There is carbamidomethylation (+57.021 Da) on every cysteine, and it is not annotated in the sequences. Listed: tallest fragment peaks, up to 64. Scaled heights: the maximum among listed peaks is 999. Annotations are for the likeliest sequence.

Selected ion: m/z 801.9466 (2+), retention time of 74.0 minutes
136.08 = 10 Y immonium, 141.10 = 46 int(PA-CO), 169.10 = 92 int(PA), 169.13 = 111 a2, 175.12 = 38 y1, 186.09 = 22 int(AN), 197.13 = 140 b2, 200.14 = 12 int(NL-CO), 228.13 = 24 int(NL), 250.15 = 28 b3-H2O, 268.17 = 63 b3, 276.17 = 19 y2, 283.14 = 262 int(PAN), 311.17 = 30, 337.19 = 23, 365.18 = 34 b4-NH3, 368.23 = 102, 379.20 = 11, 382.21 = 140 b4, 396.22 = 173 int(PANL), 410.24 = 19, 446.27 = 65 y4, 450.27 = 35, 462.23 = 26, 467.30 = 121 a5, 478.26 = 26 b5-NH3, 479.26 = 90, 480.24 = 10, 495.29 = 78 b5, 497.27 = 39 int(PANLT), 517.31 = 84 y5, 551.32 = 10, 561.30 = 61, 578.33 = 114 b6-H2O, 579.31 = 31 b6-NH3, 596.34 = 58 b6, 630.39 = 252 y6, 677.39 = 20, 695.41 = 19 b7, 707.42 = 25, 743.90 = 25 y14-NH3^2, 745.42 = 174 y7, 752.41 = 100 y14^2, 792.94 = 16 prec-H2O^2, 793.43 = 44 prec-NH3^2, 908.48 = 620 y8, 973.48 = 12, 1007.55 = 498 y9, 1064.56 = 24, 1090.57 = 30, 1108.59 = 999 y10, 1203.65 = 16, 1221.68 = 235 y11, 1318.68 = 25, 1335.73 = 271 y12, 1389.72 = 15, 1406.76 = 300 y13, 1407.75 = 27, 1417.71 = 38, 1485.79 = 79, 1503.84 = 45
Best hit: VPANLTVYDIAGLTR
Estimated confidence: confident
Calculated mass: 1601.8777 Da; Bond coverage: 13 of 14; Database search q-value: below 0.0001; Neutral mass: 1601.879 Da

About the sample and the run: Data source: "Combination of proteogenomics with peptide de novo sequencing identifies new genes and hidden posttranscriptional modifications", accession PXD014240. Derived from Sordaria macrospora. Sample conditions: strain: R19027 (wild type); genotype: wild type; genome: PRJNA391581; material: mycelium; time: 7 days; medium: BMM liquid medium; method: trypsin digestion, pH 8. The peptides result from digestion with trypsin.